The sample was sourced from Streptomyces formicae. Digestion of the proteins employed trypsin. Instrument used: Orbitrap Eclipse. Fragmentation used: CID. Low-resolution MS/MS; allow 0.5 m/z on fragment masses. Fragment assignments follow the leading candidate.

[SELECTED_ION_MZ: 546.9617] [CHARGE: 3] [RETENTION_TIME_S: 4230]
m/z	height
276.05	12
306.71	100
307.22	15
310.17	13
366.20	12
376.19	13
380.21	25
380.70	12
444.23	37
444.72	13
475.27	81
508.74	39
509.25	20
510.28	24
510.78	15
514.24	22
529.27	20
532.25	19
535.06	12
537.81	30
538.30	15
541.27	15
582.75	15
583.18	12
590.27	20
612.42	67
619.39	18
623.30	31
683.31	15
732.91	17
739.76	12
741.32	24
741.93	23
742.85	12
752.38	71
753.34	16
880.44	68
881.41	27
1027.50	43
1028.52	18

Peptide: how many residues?
It contains 10 residues.

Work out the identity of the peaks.
623.30 = y4, 752.38 = y5, 880.44 = y6, 1027.50 = y7, 514.24 = y7(2+), 582.75 = y8(2+), 376.19 = b1, 475.27 = b2, 612.42 = b3, 306.71 = b3(2+), 380.21 = b4(2+), 444.23 = b5(2+), 508.74 = b6(2+), 590.27 = b7(2+), 683.31 = b8(2+), 732.91 = b9(2+), 541.27 = p-H2O(3+), 753.34 = y5+i, 881.41 = y6+i, 1028.52 = y7+i

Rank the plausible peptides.
[+304.2071]-AVHFQEYWVR
Assignment confidence: firm, 99%

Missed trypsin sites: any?
Missed sites: 0.

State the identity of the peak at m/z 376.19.
m/z 376.19 is b1: the first residue (A), charge 1+.